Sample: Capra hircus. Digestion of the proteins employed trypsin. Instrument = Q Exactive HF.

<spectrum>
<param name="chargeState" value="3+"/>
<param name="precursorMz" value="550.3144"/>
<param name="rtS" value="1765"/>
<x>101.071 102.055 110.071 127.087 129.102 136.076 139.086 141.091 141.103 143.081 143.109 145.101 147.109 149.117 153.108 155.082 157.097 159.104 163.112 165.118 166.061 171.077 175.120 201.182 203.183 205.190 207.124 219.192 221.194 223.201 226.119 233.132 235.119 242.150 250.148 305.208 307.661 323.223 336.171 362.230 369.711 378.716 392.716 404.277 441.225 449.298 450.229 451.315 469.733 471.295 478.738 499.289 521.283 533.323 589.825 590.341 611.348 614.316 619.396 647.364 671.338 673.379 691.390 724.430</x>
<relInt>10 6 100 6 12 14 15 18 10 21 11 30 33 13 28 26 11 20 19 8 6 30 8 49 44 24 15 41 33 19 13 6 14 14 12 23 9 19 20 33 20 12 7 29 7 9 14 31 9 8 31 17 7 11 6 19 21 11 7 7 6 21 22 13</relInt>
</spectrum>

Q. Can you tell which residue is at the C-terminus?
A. It is lysine (K).

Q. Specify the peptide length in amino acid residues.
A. A total of 9 residues.

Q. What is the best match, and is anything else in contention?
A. (itraq8)-VEGTPHLC(cam)K(itraq8)
ID confidence: 99%

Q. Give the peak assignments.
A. y1 at 451.315, y2 at 611.348, y3 at 724.430, b1 at 404.277, b2 at 533.323, b3 at 590.341, b4 at 691.390, y8-H2O^2 at 614.316, b4-H2O at 673.379, imm. E at 102.055, imm. H at 110.071